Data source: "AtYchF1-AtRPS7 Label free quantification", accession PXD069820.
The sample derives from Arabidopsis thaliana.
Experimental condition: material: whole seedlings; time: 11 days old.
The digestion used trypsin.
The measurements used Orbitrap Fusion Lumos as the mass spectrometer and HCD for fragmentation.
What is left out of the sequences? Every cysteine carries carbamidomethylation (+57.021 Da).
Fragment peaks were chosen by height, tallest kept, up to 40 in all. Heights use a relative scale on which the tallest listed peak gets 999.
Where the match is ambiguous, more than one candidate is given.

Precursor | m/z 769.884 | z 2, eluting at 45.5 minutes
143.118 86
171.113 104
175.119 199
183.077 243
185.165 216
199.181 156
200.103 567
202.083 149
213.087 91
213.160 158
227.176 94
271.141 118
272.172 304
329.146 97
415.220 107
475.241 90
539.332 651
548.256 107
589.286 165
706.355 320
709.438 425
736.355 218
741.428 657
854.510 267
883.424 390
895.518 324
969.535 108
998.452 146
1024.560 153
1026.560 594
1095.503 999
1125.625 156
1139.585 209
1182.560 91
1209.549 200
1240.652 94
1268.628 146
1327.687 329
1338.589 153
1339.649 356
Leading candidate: AQAEDEWGLPAVPR
Probability correct: 0.99
PTMs: none
Molecular formula: C68H103N19O22
Theoretical neutral mass: 1537.7525 Da
Fragment matches:
175.12: y1
183.08: b2-NH3
200.10: b2
271.14: b3
272.17: y2
329.15: int. QAE
539.33: y5
709.44: y7
895.52: y8
1024.56: y9
1139.59: y10
1268.63: y11
Another precursor seems to contribute: VLSDVGDIPVQEIR [z=2] - b2 213.16, b4 415.22, y6 741.43, y7 854.51, y8 969.54, y9 1026.56, y10 1125.63, y11 1240.65, y12 1327.69